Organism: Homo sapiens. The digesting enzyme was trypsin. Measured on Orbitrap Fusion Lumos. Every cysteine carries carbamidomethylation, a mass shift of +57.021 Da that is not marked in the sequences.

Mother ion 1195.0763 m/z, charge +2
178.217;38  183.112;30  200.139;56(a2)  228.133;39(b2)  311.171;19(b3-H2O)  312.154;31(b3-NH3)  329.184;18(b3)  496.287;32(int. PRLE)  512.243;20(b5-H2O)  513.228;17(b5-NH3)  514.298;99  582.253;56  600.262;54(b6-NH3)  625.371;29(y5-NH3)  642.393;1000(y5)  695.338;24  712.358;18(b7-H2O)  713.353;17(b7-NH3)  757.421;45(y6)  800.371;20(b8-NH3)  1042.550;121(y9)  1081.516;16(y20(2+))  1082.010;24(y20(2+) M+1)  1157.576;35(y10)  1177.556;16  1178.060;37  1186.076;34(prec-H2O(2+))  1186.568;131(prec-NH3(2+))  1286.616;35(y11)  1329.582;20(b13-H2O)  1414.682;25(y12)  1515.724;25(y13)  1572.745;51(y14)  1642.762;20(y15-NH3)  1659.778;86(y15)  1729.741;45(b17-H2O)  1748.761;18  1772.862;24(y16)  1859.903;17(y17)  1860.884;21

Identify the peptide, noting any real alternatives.
1) QVTSNSLSGTQEDGLDDPRLEK [very strong]

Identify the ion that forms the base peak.
The identity of the m/z 642.393 peak is y5: the last 5 residues (PRLEK), charge 1+.

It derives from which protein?
Alpha-2-macroglobulin receptor-associated protein (LRPAP1, P30533), residues 132 to 153.

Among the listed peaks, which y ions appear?
y5, y6, y9, y10, y11, y12, y13, y14, y15, y16, y17 and y20.

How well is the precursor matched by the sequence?
The theoretical value, m/z 1195.0775, yields a relative error of -1.0 ppm.